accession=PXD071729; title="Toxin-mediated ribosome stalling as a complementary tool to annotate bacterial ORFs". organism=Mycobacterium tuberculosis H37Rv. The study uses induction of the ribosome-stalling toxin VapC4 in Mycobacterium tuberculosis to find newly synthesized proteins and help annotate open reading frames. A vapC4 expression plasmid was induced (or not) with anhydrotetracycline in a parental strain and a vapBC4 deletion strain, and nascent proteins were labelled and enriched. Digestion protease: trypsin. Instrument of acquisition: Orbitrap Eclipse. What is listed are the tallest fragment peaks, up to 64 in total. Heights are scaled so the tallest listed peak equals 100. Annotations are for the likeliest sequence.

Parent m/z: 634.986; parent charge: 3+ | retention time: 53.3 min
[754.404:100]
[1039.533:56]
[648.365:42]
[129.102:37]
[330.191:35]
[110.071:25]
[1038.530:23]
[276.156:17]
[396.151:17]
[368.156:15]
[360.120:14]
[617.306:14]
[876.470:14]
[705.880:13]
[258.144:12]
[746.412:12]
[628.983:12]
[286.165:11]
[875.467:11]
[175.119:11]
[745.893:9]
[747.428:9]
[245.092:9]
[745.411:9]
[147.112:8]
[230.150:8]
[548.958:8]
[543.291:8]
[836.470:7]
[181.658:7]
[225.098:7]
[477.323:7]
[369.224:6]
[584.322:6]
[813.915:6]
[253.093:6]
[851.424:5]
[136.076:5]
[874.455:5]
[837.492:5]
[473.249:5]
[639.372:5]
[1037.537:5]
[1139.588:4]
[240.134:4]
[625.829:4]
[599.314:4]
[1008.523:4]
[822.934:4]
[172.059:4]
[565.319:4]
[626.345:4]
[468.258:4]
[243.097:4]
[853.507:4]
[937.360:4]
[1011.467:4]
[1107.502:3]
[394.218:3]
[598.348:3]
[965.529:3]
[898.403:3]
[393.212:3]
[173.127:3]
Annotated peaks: 175.119 (y1); 369.224 (y3); 853.507 (y8); 648.365 (y13^2+); 705.880 (y14^2+); 754.404 (y15^2+); 822.934 (y16^2+); 548.958 (y16^3+); 396.151 (b3); 937.360 (b9); 565.319 (y5-17); 836.470 (y8-17); 745.411 (y15-18^2+); 745.893 (y15-17^2+); 813.915 (y16-18^2+); 368.156 (a3); 628.983 (precursor-18^3+); 110.071 (immonium H)
Matches:
1. (ac)-TDHPDTGNGIGLTGRPPR: fairly high, 90%
PTMs: acetylation on the N-terminus | Molecular formula: C79H127N27O28 | Matched intensity: 41% | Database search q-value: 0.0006 | From protein: Uncharacterized protein Rv1708 (Rv1708, P9WLT1) | Residues: 33-50 | Protein's organism: Mycobacterium tuberculosis | Precursor neutral mass: 1901.936 Da